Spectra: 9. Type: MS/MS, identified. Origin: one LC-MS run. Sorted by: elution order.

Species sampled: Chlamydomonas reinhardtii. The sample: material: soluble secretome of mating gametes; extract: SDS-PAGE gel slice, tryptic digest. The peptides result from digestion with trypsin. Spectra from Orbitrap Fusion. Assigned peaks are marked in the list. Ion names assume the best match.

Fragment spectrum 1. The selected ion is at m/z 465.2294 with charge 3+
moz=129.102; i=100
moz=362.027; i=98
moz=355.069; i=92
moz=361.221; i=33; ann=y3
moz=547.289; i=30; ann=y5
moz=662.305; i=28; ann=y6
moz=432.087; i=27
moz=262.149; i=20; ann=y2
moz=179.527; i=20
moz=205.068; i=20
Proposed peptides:
* KGM[+15.9949]QGLTDADVSR, 0.90

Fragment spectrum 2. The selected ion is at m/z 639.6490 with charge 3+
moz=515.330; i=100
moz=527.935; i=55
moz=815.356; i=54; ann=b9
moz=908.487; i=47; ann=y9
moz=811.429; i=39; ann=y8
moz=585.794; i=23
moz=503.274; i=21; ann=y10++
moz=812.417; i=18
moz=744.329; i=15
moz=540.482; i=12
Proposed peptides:
* KEEGGEGGAPPPPPANGEVK, 0.90

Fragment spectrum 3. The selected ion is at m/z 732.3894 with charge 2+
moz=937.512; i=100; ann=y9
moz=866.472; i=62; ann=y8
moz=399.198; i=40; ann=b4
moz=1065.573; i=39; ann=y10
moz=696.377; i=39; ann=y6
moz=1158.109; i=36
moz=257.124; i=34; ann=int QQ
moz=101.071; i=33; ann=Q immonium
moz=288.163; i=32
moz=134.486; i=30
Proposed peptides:
* AAQQQAAVLHAAER, 0.90

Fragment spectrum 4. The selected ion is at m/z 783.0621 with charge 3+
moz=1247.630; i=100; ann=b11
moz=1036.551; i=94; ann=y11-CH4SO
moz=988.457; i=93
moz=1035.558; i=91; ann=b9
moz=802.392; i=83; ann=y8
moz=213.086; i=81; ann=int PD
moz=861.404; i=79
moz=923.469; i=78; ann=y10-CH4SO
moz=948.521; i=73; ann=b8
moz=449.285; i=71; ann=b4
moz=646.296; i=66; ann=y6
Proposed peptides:
* VLVHIEEQSPDIGQGVHGM[+15.9949]GTK, 0.90

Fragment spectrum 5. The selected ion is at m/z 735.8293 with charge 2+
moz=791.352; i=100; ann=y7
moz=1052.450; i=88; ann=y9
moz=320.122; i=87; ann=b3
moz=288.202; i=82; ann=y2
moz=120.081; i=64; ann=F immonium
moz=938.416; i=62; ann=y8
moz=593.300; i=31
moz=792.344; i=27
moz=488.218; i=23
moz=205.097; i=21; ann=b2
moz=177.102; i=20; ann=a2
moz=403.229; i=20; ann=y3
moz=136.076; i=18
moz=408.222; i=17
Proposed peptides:
* GFDVNFGSEDDIR, 0.99

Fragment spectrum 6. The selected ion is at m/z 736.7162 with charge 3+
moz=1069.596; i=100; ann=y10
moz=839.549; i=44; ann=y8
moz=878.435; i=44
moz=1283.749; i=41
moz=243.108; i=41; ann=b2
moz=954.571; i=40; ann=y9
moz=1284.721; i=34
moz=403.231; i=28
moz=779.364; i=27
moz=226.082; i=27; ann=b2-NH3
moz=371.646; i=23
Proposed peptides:
* NQGTFETFTIDDGGRPLLVK, 0.90

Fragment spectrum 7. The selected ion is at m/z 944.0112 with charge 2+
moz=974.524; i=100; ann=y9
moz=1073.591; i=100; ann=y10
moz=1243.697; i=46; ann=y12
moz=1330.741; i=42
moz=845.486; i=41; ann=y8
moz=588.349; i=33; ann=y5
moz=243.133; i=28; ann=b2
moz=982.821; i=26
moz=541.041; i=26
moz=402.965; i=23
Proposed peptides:
* ELVSQSGLVEGTVNVLSR, 0.90

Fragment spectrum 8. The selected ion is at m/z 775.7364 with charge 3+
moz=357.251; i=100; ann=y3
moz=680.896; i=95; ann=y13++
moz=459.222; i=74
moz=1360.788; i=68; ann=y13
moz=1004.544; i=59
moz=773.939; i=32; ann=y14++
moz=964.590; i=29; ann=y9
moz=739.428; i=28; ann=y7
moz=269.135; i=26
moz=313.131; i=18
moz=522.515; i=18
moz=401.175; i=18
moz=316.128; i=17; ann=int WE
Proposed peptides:
* GVGSWEYWPLDAPKPVADPIK, 0.90

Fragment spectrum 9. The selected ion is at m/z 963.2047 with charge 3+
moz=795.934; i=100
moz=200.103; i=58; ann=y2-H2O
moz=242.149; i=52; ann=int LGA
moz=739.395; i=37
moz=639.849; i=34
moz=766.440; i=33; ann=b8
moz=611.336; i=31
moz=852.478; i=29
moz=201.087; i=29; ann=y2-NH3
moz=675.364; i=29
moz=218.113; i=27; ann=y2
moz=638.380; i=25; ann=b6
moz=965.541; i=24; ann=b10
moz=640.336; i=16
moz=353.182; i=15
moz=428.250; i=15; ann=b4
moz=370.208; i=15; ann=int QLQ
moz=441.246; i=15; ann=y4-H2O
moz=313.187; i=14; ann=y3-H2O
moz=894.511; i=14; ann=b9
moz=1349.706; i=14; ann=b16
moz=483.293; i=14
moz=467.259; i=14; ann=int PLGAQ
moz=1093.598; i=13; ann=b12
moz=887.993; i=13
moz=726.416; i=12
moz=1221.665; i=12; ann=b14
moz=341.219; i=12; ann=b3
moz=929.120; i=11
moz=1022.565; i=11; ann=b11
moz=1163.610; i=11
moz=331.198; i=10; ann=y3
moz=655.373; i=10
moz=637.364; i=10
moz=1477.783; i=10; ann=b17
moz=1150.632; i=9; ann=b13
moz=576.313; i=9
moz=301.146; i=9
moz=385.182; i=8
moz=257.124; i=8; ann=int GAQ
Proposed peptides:
* VLQSPLGAQAGAGAGAQLLAAVATAGLAQLQA, 0.90